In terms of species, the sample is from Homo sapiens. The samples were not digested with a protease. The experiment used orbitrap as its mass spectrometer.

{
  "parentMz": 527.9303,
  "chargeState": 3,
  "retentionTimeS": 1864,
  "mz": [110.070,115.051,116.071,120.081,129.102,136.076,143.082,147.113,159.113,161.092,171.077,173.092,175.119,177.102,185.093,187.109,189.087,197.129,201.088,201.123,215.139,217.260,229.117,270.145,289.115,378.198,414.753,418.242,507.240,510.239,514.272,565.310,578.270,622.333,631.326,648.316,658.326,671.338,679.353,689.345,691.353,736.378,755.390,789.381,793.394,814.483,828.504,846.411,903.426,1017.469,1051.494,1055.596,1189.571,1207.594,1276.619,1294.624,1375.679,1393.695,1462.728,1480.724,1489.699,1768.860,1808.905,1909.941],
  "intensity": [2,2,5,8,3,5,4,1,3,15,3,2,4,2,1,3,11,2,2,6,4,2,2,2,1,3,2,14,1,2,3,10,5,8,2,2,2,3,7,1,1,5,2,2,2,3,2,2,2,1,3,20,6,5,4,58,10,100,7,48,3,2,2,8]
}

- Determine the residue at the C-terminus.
  S, serine.

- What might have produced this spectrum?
  TSVSRSGGGGGGGFGRVS, 99%

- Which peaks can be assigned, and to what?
  115.051 = GG internal | 120.081 = immonium F | 161.092 = a2 | 171.077 = b2-H2O | 187.109 = y2-H2O | 189.087 = b2 | 270.145 = b3-H2O | 418.242 = y4 | 565.310 = y5 | 622.333 = y6 | 679.353 = y7 | 736.378 = y8 | 789.381 = b9 | 793.394 = y9 | 846.411 = b10 | 903.426 = b11 | 1017.469 = b13 | 1051.494 = y13 | 1189.571 = y14-H2O | 1207.594 = y14 | 1276.619 = y15-H2O | 1294.624 = y15 | 1375.679 = y16-H2O | 1393.695 = y16 | 1462.728 = y17-H2O | 1480.724 = y17

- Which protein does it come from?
  Keratin, type II cytoskeletal 5 (KRT5, P13647), residues 33 to 50.

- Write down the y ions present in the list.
  y4, y5, y6, y7, y8, y9, y13, y14, y15, y16 and y17.

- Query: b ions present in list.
  b2, b9, b10, b11 and b13.

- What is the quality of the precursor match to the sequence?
  Error +2.2 ppm vs. calculated m/z 527.9291.